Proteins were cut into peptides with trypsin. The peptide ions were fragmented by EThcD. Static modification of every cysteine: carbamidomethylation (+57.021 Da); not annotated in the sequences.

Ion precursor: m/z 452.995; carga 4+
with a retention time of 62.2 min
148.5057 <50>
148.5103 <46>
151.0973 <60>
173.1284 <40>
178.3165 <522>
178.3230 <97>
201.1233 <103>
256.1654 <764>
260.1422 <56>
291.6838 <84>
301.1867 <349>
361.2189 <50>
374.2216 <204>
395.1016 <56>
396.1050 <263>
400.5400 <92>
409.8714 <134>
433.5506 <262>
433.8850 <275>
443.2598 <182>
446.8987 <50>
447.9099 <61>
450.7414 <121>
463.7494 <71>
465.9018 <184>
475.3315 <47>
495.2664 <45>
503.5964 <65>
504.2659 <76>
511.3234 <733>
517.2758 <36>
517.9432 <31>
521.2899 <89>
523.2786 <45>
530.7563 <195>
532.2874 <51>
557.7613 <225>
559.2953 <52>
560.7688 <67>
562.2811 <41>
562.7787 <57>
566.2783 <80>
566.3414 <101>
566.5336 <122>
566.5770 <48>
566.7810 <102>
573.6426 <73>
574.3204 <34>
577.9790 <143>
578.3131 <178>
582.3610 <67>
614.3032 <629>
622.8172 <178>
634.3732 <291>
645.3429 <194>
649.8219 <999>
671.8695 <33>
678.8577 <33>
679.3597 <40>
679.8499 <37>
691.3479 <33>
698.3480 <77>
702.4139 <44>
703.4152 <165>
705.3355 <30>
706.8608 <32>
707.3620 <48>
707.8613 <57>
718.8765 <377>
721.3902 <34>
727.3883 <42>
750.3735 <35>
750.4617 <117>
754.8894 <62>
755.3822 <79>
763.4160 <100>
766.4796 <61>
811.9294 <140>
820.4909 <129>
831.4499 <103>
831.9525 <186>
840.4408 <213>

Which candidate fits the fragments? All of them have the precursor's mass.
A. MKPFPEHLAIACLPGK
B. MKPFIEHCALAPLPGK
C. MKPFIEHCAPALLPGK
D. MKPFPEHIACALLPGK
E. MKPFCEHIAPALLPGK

MKPFIEHCALAPLPGK, candidate B. b, y, c and z ions matched to peaks: 19 for A, 36 for B, 27 for C, 20 for D and 24 for E.

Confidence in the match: 99%
Identified fragments:
y3+: 301.1867
y3++: 151.0973
y5+: 511.3234
y5++: 256.1654
y6+: 582.3610
y6++: 291.6838
y8+: 766.4796
y10++: 532.2874
y14+++: 517.2758
z6+: 566.3414
z8+: 750.4617
z12++: 645.3429
z13++: 718.8765
z15++: 831.4499
b2+: 260.1422
b4+: 504.2659
b9++: 557.7613
b10++: 614.3032
b10+++: 409.8714
b11++: 649.8219
b11+++: 433.5506
b12++: 698.3480
b12+++: 465.9018
b13++: 754.8894
b13+++: 503.5964
c3+: 374.2216
c4+: 521.2899
c5+: 634.3732
c6+: 763.4160
c7++: 450.7414
c8++: 530.7563
c9++: 566.2783
c10++: 622.8172
c12++: 706.8608
c14++: 811.9294
c15++: 840.4408
b11+++ iso1: 433.8850
c12++ iso1: 707.3620
c12++ iso2: 707.8613
z15++ iso1: 831.9525